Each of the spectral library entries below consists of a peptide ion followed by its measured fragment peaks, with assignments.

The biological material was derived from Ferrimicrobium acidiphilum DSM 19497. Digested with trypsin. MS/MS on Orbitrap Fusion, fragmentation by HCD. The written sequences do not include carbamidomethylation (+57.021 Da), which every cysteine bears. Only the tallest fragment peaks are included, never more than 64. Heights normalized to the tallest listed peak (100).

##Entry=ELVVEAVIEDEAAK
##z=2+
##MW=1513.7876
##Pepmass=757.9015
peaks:
(171.149,12) [VV-CO internal]
(173.405,4)
(197.129,6)
(199.144,8) [VV internal]
(201.087,3) [EA internal]
(201.123,4) [y2-NH3]
(213.160,3) [LV internal]
(215.139,55) [a2]
(218.150,5) [y2]
(225.124,13) [b2-H2O]
(229.119,14) [VE internal]
(243.134,96) [b2]
(289.187,9) [y3]
(296.198,10)
(300.156,13) [VEA internal]
(316.114,4) [DEA internal]
(324.192,25) [b3-H2O]
(328.187,6) [VVE internal]
(342.203,47) [b3]
(358.161,6) [IED internal]
(371.229,3)
(395.266,5)
(399.224,12) [VVEA internal]
(413.239,4) [EAVI internal]
(418.231,15) [y4]
(423.262,10) [b4-H2O]
(429.198,3)
(441.272,10) [b4]
(445.157,4) [EDEA internal]
(457.230,3) [VIED internal]
(471.247,6)
(498.294,3)
(512.307,6)
(516.195,3)
(524.271,3)
(528.267,4)
(533.258,18) [y5]
(542.286,9)
(552.305,10) [b5-H2O]
(558.242,3)
(570.317,5) [b5]
(623.340,8) [b6-H2O]
(629.289,4)
(641.353,15) [b6]
(657.313,4)
(662.301,33) [y6]
(705.406,6)
(728.344,6)
(740.420,5) [b7]
(762.425,4)
(775.384,73) [y7]
(786.357,3)
(818.967,3)
(857.396,4)
(874.453,56) [y8]
(919.030,3)
(928.435,4)
(945.490,84) [y9]
(1056.525,11) [y10-H2O]
(1074.532,100) [y10]
(1132.562,7)
(1173.600,83) [y11]
(1272.668,25) [y12]
(1273.674,29) [y12 iso1]
Certainty: 99%

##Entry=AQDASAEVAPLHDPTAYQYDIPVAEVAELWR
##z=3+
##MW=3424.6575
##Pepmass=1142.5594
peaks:
(173.404,5)
(200.103,3) [b2]
(315.130,4) [b3]
(473.199,3) [b5]
(544.237,2) [b6]
(585.321,11) [y10++]
(603.324,3) [y4]
(641.862,3) [y11++]
(644.290,2)
(673.282,2) [b7]
(674.363,4) [y5]
(742.408,5)
(754.338,4) [b8-H2O]
(772.347,6) [b8]
(773.442,2)
(843.387,6) [b9]
(888.976,3)
(902.471,5) [y7]
(933.435,5) [b18++]
(973.511,11) [y8]
(983.534,4)
(984.544,5)
(1015.468,4)
(1064.470,3)
(1072.506,9)
(1072.983,16)
(1073.501,10)
(1094.517,3)
(1115.028,3)
(1120.017,3) [b21-H2O++]
(1120.529,5)
(1129.026,4) [b21++]
(1129.525,8) [b21++ iso1]
(1138.577,4)
(1139.587,5)
(1169.632,100) [y10]
(1227.612,3)
(1282.714,8) [y11]
(1292.149,7) [y22++]
(1292.651,14) [y22++ iso1]
(1301.578,7)
(1305.617,4) [b13]
(1327.666,6) [y23++]
(1328.162,13) [y23++ iso1]
(1372.613,6)
(1377.696,7)
(1379.695,3)
(1380.714,5) [y12-NH3]
(1397.742,11) [y12]
(1398.741,11) [y12 iso1]
(1414.659,4)
(1442.225,6)
(1477.737,8)
(1521.262,7)
(1556.761,4)
(1560.798,11) [y13]
(1574.750,4) [b16]
(1575.745,6) [b16 iso1]
(1614.288,7)
(1655.732,3)
(1656.714,4)
(1688.858,3) [y14]
(1689.871,3) [y14 iso1]
(1737.829,6)
Certainty: 99%

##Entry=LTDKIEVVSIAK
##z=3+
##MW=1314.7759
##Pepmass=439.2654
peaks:
(129.102,60) [y1-H2O]
(130.086,11) [y1-NH3]
(142.122,12)
(147.112,21) [y1]
(152.107,5)
(159.113,25) [VS-CO internal]
(169.133,7)
(173.128,9)
(175.120,8)
(187.108,13) [VS internal]
(187.144,27) [a2]
(200.139,6) [y2-H2O]
(201.124,10) [y2-NH3]
(214.101,18)
(215.140,15) [b2]
(217.083,6) [TD internal]
(218.150,36) [y2]
(226.119,18)
(242.096,10)
(244.129,20) [DK internal]
(282.183,5)
(327.165,5) [TDK-H2O internal]
(331.235,8) [y3]
(342.197,5)
(345.177,15) [TDK internal]
(350.700,8) [b6++]
(357.215,9) [DKI internal]
(418.267,67) [y4]
(430.260,5)
(446.274,12)
(458.261,33) [b4]
(476.283,10)
(493.819,37) [y9++]
(517.336,50) [y5]
(542.326,6) [y10-H2O++]
(542.823,8) [y10-NH3++]
(551.331,41) [y10++]
(553.331,8) [b5-H2O]
(558.301,7)
(559.359,7)
(571.353,8)
(577.332,24)
(585.330,10)
(587.307,13)
(592.851,18) [y11-H2O++]
(601.855,100) [y11++]
(606.846,8)
(616.402,32) [y6]
(635.321,24)
(676.344,13)
(684.392,5)
(686.374,12)
(690.414,29)
(700.389,32) [b6]
(706.394,7)
(727.442,11) [y7-H2O]
(745.448,80) [y7]
(763.371,9)
(764.394,9)
(771.446,5)
(785.446,5)
(799.457,30) [b7]
(858.531,80) [y8]
(872.477,6)
Certainty: 99%

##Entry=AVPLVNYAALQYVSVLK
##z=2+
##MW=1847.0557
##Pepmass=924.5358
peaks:
(171.113,3) [b2]
(183.149,11) [PL-CO internal]
(211.144,20) [PL internal]
(260.198,4) [y2]
(268.167,5) [b3]
(310.214,16) [VPL internal]
(349.150,1) [NYA internal]
(353.256,1) [a4]
(359.265,2) [y3]
(381.251,11) [b4]
(407.231,1)
(420.189,1) [NYAA internal]
(424.257,10) [PLVN internal]
(446.299,12) [y4]
(452.324,2) [a5]
(480.320,7) [b5]
(542.297,2)
(545.365,4) [y5]
(559.323,3)
(570.295,3)
(577.338,2) [b6-NH3]
(587.322,10) [PLVNY internal]
(594.359,2) [b6]
(641.333,4)
(651.354,1)
(658.360,6) [PLVNYA internal]
(701.388,2)
(708.433,8) [y6]
(712.374,3)
(729.399,6)
(734.405,1)
(740.400,1) [b7-NH3]
(757.428,3) [b7]
(758.422,1)
(819.474,2)
(828.468,2) [b8]
(829.458,1)
(830.482,2) [y15-H2O++]
(830.974,7) [y15-NH3++]
(831.476,9) [y15-NH3++ iso1]
(836.492,12) [y7]
(839.487,100) [y15++]
(842.478,3)
(899.507,3) [b9]
(949.576,17) [y8]
(951.566,2)
(970.541,4)
(1012.586,2) [b10]
(1020.613,24) [y9]
(1091.649,37) [y10]
(1133.602,3)
(1232.673,3)
(1254.714,21) [y11]
(1301.719,2)
(1303.709,1) [b12]
(1351.709,1)
(1368.756,50) [y12]
(1400.748,2)
(1402.758,2)
(1467.824,22) [y13]
(1478.817,1)
(1479.804,2)
(1580.912,4) [y14]
(1677.958,9) [y15]
Certainty: 99%